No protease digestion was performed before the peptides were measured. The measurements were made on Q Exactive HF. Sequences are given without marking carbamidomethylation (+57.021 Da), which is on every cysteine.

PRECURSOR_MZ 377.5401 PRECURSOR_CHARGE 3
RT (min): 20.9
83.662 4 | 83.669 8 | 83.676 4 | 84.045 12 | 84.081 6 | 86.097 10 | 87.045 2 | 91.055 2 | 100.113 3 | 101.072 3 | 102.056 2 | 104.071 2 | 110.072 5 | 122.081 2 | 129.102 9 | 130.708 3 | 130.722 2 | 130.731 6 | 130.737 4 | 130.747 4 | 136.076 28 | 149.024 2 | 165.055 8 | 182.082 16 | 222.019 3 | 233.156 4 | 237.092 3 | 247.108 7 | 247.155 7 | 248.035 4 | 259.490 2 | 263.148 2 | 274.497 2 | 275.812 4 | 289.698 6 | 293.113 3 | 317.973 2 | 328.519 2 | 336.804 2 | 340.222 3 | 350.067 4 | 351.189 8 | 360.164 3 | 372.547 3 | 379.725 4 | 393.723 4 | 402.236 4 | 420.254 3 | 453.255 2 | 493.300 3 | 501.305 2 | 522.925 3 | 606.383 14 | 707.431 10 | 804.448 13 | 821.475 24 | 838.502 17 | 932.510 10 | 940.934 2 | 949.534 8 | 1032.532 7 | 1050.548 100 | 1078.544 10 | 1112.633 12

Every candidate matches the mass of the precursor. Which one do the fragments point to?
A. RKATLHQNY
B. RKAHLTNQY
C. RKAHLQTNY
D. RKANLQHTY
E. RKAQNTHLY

Pick B, RKAHLTNQY. The number of matched b and y ions is 3 for A, 7 for B, 5 for C, 2 for D and 2 for E.

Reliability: 99%
Peak annotations: immonium Q-NH3 = 84.045, immonium K-NH3 = 84.081, immonium L/I = 86.097, immonium Q = 101.072, immonium H = 110.072, immonium Y = 136.076, y1+ = 182.082, b4++ = 247.155, y2-NH3+ = 293.113, b7-H2O++ = 402.236, b4+ = 493.300, b5+ = 606.383, b6+ = 707.431, b7-NH3+ = 804.448, b7+ = 821.475, b8-NH3+ = 932.510, b8+ = 949.534